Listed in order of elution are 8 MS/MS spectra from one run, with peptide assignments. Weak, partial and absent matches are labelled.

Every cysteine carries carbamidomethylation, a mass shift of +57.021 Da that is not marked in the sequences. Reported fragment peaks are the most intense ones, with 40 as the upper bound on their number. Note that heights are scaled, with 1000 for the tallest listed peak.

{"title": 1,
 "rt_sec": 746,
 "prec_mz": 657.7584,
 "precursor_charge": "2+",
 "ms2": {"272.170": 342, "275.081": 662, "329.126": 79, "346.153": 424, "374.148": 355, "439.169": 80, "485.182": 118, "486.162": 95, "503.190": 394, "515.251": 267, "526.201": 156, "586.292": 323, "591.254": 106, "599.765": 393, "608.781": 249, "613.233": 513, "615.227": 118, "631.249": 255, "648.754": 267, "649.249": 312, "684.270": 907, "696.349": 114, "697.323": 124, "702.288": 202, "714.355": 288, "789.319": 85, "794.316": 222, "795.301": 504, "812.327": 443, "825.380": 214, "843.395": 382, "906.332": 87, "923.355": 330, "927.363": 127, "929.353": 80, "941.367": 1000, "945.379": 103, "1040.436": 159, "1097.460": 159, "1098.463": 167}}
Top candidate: CGGVEQASSS[Phospho]PR
Reliability: 0.98
Other candidates: nothing close
Error: -3.7 ppm
Protein: Zinc finger MYM-type protein 4 (ZMYM4, Q5VZL5)
Fragment ions:
* 272.170 = y2 +PR
* 439.169 = y3 +S[Phospho]
* 526.201 = y4 +S
* 613.233 = y5 +S
* 684.270 = y6 +A
* 812.327 = y7 +Q
* 941.367 = y8 +E
* 1040.436 = y9 +V
* 1097.460 = y10 +G
* 275.081 = b3 +CGG
* 374.148 = b4 +V
* 503.190 = b5 +E
* 631.249 = b6 +Q
* 702.288 = b7 +A
* 789.319 = b8 +S
* 515.251 = y5-H3PO4
* 586.292 = y6-H3PO4
* 714.355 = y7-H3PO4
* 794.316 = y7-H2O
* 795.301 = y7-NH3
* 843.395 = y8-H3PO4
* 923.355 = y8-H2O
* 485.182 = b5-H2O
* 945.379 = b10-H3PO4
* 346.153 = a4
* 648.754 = parent-H2O++
* 649.249 = parent-NH3++
* 1098.463 = y10 isotope

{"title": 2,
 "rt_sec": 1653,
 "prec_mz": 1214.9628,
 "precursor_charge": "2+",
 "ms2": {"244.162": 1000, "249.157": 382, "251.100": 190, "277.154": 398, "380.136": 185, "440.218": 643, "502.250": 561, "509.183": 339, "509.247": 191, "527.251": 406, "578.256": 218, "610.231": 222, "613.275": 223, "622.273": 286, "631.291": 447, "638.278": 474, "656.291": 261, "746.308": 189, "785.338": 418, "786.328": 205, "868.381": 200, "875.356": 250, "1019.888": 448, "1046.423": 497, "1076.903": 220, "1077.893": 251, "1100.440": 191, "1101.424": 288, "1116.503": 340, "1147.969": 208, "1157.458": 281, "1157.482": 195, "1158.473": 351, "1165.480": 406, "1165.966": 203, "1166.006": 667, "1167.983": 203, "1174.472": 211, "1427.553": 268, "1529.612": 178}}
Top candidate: IYYSEETS[Phospho]SDQGNEDEEEPK
Reliability: 0.45
Other candidates: IYYSEETSS[Phospho]DQGNEDEEEPK [0.35]; IYYSEET[Phospho]SSDQGNEDEEEPK [0.15]
Positional isomers that this scan does not fully resolve.
Protein: 1-phosphatidylinositol 4,5-bisphosphate phosphodiesterase gamma-1 (PLCG1, P19174)
Fragment ions, taking the likeliest candidate:
* 244.162 = y2 +PK
* 502.250 = y4 +EE
* 631.291 = y5 +E
* 746.308 = y6 +D
* 875.356 = y7 +E
* 1046.423 = y9 +GN
* 1174.472 = y10 +Q
* 1076.903 = y18++
* 277.154 = b2 +IY
* 440.218 = b3 +Y
* 527.251 = b4 +S
* 656.291 = b5 +E
* 785.338 = b6 +E
* 613.275 = y5-H2O
* 509.247 = b4-H2O
* 638.278 = b5-H2O
* 868.381 = b7-H2O
* 1157.458 = b10-H3PO4
* 249.157 = a2
* 1165.966 = parent-H3PO4++
* 251.100 = int(YS)
* 509.183 = int(YSEE)

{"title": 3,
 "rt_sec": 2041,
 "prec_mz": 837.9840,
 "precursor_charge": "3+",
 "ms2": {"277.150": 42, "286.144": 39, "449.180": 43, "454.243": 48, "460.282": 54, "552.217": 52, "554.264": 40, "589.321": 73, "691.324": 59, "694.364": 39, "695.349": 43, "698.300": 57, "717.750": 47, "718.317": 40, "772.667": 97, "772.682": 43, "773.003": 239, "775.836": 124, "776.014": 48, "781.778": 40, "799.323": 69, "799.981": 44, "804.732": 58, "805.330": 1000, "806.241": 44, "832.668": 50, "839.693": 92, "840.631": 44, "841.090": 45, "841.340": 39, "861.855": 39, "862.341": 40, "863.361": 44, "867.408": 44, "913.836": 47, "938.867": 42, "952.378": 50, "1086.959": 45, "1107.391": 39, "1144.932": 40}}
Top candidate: RES[Phospho]VAS[Phospho]GDDRAEEDMDEAIEK
Reliability: 0.90
Other candidates: nothing close
Error: -8.3 ppm
Protein: Microtubule-associated protein 1B (MAP1B, P46821)
Fragment ions:
* 460.282 = y4
* 589.321 = y5 +E
* 718.317 = y12++
* 775.836 = y13++ +D
* 861.855 = y15++ +GD
* 552.217 = b4
* 781.778 = b13++
* 454.243 = b4-H3PO4
* 805.330 = parent-H3PO4+++

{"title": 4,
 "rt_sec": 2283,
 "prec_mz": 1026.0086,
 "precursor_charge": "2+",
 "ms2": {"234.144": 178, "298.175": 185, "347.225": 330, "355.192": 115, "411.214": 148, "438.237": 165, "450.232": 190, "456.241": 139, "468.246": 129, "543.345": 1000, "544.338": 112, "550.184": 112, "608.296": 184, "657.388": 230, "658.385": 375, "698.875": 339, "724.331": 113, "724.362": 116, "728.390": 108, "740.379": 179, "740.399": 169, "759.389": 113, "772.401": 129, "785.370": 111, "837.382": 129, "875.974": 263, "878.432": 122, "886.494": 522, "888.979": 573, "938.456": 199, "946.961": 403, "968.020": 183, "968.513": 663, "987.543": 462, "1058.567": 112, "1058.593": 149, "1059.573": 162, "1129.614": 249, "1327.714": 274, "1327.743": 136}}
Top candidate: ASPVTTS[Phospho]PTAATTQNPVLSK
Reliability: 0.95
Other candidates: nothing close
Error: +2.1 ppm
Protein: Ligand-dependent corepressor (LCOR, Q96JN0)
Fragment ions:
* 234.144 = y2 +SK
* 347.225 = y3 +L
* 543.345 = y5 +PV
* 657.388 = y6 +N
* 886.494 = y8 +TQ
* 987.543 = y9 +T
* 1058.593 = y10 +A
* 1129.614 = y11 +A
* 1327.714 = y13 +PT
* 946.961 = y18++
* 355.192 = b4
* 456.241 = b5 +T
* 698.875 = y14-H3PO4++
* 938.456 = y18-NH3++
* 438.237 = b5-H2O
* 298.175 = int(PVT)

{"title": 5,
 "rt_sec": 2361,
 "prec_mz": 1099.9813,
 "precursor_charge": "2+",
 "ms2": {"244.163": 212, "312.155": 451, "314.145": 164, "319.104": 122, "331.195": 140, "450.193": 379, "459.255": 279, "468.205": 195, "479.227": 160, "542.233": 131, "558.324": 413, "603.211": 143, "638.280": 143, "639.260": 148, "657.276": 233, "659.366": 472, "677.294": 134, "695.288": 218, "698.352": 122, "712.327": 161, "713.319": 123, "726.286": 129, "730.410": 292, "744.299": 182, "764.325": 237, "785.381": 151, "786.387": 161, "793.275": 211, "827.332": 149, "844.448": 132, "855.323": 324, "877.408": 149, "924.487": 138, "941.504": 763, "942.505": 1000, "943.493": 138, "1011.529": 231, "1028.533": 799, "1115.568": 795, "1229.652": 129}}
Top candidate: [Gln->pyro-Glu]-QISS[Phospho]SSTGCLSSPNATVQSPK
Reliability: 0.35
Other candidates: [Gln->pyro-Glu]-QISSS[Phospho]STGCLSSPNATVQSPK [0.30]; [Gln->pyro-Glu]-QISSSS[Phospho]TGCLSSPNATVQSPK [0.20]; [Gln->pyro-Glu]-QISSSST[Phospho]GCLSSPNATVQSPK [0.10]
Positional isomers that this scan does not fully resolve.
Protein: Influenza virus NS1A-binding protein (IVNS1ABP, Q9Y6Y0)
Fragment ions, taking the likeliest candidate:
* 244.163 = y2 +PK
* 331.195 = y3 +S
* 459.255 = y4 +Q
* 558.324 = y5 +V
* 659.366 = y6 +T
* 730.410 = y7 +A
* 844.448 = y8 +N
* 941.504 = y9 +P
* 1028.533 = y10 +S
* 1115.568 = y11 +S
* 312.155 = b3 +[Gln->pyro-Glu]-QIS
* 468.205 = b5-H3PO4
* 793.275 = b8-H2O
* 319.104 = int(TGC)

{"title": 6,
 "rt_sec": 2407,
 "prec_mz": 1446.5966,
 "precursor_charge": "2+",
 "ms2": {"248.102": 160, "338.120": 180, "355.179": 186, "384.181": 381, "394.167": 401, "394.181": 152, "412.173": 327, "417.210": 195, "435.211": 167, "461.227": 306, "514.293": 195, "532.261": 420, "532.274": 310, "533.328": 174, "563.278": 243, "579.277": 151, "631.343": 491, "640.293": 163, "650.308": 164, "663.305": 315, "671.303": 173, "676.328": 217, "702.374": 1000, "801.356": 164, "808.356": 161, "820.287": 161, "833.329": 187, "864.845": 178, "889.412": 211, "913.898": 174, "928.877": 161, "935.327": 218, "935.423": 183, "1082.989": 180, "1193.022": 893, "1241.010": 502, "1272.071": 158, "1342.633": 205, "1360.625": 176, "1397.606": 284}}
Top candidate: STFVQSPADACTPPDTSSAS[Phospho]EDEGSLR
Reliability: 0.20
Other candidates: STFVQSPADACTPPDTSS[Phospho]ASEDEGSLR [0.15]; STFVQSPADACTPPDTS[Phospho]SASEDEGSLR [0.15]
Positional isomers that this scan does not fully resolve.
Fragment ions, taking the likeliest candidate:
* 676.328 = y6
* 864.845 = y16++
* 563.278 = b5
* 650.308 = b6 +S
* 417.210 = b4-H2O
* 1397.606 = parent-H3PO4++

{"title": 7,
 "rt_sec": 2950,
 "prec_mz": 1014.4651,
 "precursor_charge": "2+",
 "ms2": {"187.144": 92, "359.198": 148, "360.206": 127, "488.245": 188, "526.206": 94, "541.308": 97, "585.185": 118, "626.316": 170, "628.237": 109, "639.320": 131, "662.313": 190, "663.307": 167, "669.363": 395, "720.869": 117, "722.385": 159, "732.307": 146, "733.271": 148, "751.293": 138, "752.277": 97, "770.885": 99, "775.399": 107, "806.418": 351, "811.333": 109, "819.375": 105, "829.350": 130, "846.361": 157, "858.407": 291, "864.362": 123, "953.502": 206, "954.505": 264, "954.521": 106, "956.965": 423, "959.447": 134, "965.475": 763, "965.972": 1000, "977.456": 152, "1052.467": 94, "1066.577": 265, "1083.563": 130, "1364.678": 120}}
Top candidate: TLCDSSSLLFHQIS[Phospho]PSR
Reliability: 0.95
Other candidates: nothing close
Error: -1.3 ppm
Protein: Zinc finger protein 33A (ZNF33A, Q06730)
Fragment ions:
* 359.198 = y3 +PSR
* 526.206 = y4 +S[Phospho]
* 639.320 = y10++
* 1364.678 = y11 +S
* 751.293 = b7
* 864.362 = b8 +L
* 977.456 = b9 +L
* 541.308 = y5-H3PO4
* 669.363 = y6-H3PO4
* 806.418 = y7-H3PO4
* 953.502 = y8-H3PO4
* 1066.577 = y9-H3PO4
* 858.407 = y15-H3PO4++
* 733.271 = b7-H2O
* 846.361 = b8-H2O
* 959.447 = b9-H2O
* 187.144 = a2
* 965.475 = parent-H3PO4++
* 965.972 = parent-H3PO4++ isotope

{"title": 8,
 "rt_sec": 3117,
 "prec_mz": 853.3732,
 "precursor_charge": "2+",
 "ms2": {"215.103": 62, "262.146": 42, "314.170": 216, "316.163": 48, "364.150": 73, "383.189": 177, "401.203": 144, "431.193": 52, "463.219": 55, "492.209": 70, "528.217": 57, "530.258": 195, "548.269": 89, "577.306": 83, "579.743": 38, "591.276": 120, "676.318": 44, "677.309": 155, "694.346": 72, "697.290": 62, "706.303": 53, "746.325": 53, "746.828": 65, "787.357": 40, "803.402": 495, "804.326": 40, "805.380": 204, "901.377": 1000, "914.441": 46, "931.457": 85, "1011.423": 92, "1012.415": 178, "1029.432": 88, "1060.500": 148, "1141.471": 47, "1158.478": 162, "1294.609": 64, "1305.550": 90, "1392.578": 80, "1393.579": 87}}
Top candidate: DVVSFEQPEFS[Phospho]VSR
Reliability: 0.75
Other candidates: DVVSFEQPEFSVS[Phospho]R [0.25]
Positional isomers that this scan does not fully resolve.
Protein: Integrin beta-4 (ITGB4, P16144)
Fragment ions, taking the likeliest candidate:
* 262.146 = y2 +SR
* 528.217 = y4 +S[Phospho]V
* 804.326 = y6 +EF
* 901.377 = y7 +P
* 1029.432 = y8 +Q
* 1158.478 = y9 +E
* 579.743 = y9++
* 1305.550 = y10 +F
* 1392.578 = y11 +S
* 746.325 = y12++ +V
* 215.103 = b2 +DV
* 314.170 = b3 +V
* 401.203 = b4 +S
* 548.269 = b5 +F
* 677.309 = b6 +E
* 805.380 = b7 +Q
* 577.306 = y5-H3PO4
* 803.402 = y7-H3PO4
* 931.457 = y8-H3PO4
* 1011.423 = y8-H2O
* 1012.415 = y8-NH3
* 1060.500 = y9-H3PO4
* 1294.609 = y11-H3PO4
* 383.189 = b4-H2O
* 530.258 = b5-H2O
* 787.357 = b7-H2O
* 364.150 = int(SFE)
* 463.219 = int(VSFE)
* 492.209 = int(SFEQ)
* 746.828 = y12++ isotope
* 1393.579 = y11 isotope

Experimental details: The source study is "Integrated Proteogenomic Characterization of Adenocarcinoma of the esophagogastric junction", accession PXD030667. The sample derives from Homo sapiens. Protein digestion was performed with trypsin. Analysis was carried out on autoflex.